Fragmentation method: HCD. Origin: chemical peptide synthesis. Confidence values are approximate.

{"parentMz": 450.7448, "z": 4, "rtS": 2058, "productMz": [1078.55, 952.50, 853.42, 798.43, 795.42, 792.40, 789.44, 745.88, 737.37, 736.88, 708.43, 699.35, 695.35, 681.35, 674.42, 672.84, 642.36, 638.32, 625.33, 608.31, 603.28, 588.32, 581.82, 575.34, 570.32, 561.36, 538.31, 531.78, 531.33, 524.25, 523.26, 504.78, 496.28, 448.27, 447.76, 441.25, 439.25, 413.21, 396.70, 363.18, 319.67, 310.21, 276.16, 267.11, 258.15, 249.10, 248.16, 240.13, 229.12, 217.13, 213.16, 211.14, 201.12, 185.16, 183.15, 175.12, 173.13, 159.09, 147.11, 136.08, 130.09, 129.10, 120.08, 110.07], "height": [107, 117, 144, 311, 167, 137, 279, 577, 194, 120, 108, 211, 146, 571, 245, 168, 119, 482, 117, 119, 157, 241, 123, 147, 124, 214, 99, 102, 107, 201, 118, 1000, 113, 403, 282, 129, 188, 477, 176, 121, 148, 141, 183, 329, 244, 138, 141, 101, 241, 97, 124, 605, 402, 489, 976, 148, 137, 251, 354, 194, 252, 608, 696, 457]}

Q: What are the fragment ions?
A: 110.07 immonium H, 129.10 y(1)-H2O+, 130.09 y(1)-NH3+, 147.11 y(1)+, 159.09 immonium W, 183.15 a(2)+, 185.16 int(LV-CO), 201.12 int(VE-CO), 211.14 b(2)+, 213.16 int(LV), 229.12 int(VE), 249.10 int(HE-H2O), 258.15 y(2)-H2O+, 267.11 int(HE), 276.16 y(2)+, 310.21 b(3)+, 319.67 y(5)++, 363.18 int(PQH), 396.70 y(7)++, 413.21 y(3)+, 439.25 b(4)+, 447.76 b(7)++, 504.78 b(8)++, 523.26 y(4)-H2O+, 524.25 y(4)-NH3+, 531.78 y(9)++, 570.32 int(WLRN), 581.82 b(10)++, 588.32 y(10)++, 625.33 b(5)+, 638.32 y(5)+, 672.84 y(11)-NH3++, 681.35 y(11)++, 695.35 y(6)+, 736.88 y(12)-H2O++, 737.37 y(12)-NH3++, 745.88 y(12)++, 792.40 y(7)+, 795.42 y(13)++

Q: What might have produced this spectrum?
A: PLVEWLRNPGPQHEK
Match confidence: 0.99

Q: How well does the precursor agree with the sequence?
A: The m/z calculates to 450.7442, so the error is +1.2 ppm.

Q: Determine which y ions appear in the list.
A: y1, y2, y3, y5, y6, y7, y9, y10, y11, y12 and y13.

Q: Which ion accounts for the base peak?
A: The ion b(8)++ accounts for m/z 504.78: the first 8 residues (PLVEWLRN), charge 2+.